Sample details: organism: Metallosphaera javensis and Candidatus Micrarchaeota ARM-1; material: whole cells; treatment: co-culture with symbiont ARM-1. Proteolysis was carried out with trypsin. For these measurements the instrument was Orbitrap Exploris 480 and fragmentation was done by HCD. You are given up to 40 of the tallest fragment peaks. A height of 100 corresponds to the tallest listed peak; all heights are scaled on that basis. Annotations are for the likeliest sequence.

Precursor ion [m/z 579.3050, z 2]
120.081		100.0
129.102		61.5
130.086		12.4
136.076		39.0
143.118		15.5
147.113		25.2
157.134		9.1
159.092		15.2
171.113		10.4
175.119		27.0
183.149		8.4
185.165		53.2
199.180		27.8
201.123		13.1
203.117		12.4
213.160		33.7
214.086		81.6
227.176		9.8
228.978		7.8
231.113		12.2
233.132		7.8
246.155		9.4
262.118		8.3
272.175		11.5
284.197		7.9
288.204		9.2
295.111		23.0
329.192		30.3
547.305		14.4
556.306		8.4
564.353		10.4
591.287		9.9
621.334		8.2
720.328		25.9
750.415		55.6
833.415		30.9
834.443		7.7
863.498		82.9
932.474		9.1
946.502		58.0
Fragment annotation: 175.119 is y1 +R | 288.204 is y2 +I | 564.353 is y4 +YI | 750.415 is y6 +GE | 863.498 is y7 +L | 295.111 is b2 +FM[Oxidation] | 231.113 is b2-CH4SO | 547.305 is prec-CH4SO(2+) | 120.081 is F immonium | 136.076 is Y immonium
Best match: FM[Oxidation]LGEYIIR, confident, 99%
Formula: C54H84N12O14S
Mass error: +0.3 ppm
Backbone bonds with an ion: 5 of 8
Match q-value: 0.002
Measured neutral mass: 1156.595 Da
Order taken from the database: F1-M2, G4-E5, Y6-I7